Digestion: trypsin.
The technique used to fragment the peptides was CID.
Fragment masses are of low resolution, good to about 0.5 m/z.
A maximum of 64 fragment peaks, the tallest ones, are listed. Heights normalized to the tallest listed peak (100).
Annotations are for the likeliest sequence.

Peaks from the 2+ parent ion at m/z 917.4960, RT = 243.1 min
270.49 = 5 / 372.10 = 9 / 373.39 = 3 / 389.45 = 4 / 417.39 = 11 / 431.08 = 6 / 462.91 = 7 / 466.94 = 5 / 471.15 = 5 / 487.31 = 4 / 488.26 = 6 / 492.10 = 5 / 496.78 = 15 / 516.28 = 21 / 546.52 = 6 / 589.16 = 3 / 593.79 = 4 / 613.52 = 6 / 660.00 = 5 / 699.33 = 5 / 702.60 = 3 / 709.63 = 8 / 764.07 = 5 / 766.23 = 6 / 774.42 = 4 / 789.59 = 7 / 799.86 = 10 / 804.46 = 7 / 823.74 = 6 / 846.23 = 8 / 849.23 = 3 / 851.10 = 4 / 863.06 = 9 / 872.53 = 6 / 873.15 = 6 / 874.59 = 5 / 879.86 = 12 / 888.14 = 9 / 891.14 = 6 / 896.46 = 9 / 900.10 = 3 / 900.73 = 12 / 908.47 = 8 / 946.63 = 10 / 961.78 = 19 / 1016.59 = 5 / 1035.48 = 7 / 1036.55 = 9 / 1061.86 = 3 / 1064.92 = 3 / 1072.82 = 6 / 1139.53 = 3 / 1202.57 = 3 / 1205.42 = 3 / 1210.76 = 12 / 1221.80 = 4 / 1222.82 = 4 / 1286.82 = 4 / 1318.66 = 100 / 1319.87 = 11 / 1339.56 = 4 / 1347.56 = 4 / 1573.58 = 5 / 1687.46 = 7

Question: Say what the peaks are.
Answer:
487.31 → y4
1035.48 → y9
1221.80 → y10
1318.66 → y11
660.00 → y11++
417.39 → b4
516.28 → b5
613.52 → b6
946.63 → b8
1347.56 → b12
879.86 → y15-H2O++
488.26 → a5
908.47 → p-H2O++

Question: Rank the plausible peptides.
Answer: GLVFVPWFDASQLINK
Posterior probability: 0.99
Runners-up: nothing close

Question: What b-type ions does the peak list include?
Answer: b4, b5, b6, b8 and b12.

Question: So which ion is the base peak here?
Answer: At m/z 1318.66: y11, corresponding to the last 11 residues (PWFDASQLINK), charge 1+.